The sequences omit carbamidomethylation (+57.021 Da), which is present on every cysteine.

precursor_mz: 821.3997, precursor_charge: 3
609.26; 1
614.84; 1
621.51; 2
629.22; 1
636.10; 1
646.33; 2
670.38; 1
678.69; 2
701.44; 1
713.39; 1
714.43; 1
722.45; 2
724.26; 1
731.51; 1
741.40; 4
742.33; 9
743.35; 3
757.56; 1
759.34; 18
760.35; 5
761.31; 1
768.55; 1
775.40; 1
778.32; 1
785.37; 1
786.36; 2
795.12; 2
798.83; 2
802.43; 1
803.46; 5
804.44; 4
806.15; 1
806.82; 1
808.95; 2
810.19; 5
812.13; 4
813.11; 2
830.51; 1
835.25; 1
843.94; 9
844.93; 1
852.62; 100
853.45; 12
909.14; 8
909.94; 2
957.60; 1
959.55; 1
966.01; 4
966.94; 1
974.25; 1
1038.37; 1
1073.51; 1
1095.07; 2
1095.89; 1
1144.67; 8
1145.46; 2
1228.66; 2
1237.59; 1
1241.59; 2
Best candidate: AMDTLNIPYSDPANEENSLLVR
How sure: firm, 99%
Mods: none
Molecular formula: C105H168N28O38S
Bond coverage: 4 of 21
Protein: Guanine nucleotide-binding protein subunit alpha (CGI_10011708, K1QAV0)
Organism: Magallana gigas
Labelled peaks: 852.62 y15++ | 759.34 b7+ | 742.33 b7-NH3+ | 909.14 y16++ | 760.35 b7+ 13C | 741.40 b7-H2O+ | 966.01 y17++ | 621.51 y11++

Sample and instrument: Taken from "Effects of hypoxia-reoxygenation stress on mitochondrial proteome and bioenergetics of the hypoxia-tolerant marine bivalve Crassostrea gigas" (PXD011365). Species: Magallana gigas. Sample details: material: gill mitochondria; extract: phosphoprotein-enriched mitochondrial proteins. Peptides were produced with trypsin as the protease. Fragmentation by CID. The fragment scans are low resolution (about ±0.5 m/z).